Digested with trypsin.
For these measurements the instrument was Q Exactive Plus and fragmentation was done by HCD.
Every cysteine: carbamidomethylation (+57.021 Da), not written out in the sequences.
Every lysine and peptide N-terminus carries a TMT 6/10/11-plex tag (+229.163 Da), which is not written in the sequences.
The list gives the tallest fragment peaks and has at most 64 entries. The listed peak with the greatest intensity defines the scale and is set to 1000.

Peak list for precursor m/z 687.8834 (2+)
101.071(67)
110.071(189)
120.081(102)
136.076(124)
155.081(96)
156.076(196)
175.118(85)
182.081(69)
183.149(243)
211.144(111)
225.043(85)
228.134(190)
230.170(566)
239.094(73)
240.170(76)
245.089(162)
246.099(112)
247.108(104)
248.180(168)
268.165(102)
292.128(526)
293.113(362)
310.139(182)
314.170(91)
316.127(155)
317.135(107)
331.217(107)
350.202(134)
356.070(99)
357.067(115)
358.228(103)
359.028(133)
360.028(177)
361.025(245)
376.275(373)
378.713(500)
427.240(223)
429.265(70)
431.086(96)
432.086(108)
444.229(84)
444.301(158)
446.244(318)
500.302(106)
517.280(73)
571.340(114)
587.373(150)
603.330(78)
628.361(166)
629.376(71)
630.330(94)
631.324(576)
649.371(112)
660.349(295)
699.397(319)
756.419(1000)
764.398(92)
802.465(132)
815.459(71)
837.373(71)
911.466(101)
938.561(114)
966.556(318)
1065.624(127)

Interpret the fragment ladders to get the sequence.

The neutral mass is 1373.752 Da for the 2+ precursor at m/z 687.8834.

Reading the b ions from the N-terminus, with a proton (1.007) as the start:
b1 358.228: +357.221 = Q with the terminal +229.16
b2 429.265: +71.037 = A
b3 500.302: +71.037 = A
b4 571.340: +71.038 = A
b5 628.361: +57.021 = G
b6 699.397: +71.036 = A
b7 756.419: +57.022 = G
b9 966.556: +210.137 = possibly L/I + P (order not shown)
b10 1065.624: +99.068 = V
Gap from the last b ion to MH+ - H2O: 291.12 = possibly Q + Y (order not shown)

Reading, N- to C-terminus: QAAAGAG<gap 210.137>V<gap 291.12> (unresolved stretches are given as masses).

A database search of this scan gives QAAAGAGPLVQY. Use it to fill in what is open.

PL weighs 210.137, for the gap of 210.137.
QY weighs 291.122, for the gap of 291.12.
The peptide's calculated mass is 1373.751 Da.

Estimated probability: 0.99
Assignments: 756.419 is b7, 230.170 is intact tag, 292.128 is y2-18, 293.113 is y2-17, 699.397 is b6, 966.556 is b9, 310.139 is y2, 628.361 is b5, 1065.624 is b10, 136.076 is imm Y, 571.340 is b4, 938.561 is a9, 500.302 is b3, 358.228 is b1, 268.165 is GPL internal, 429.265 is b2, 182.081 is y1, 101.071 is imm Q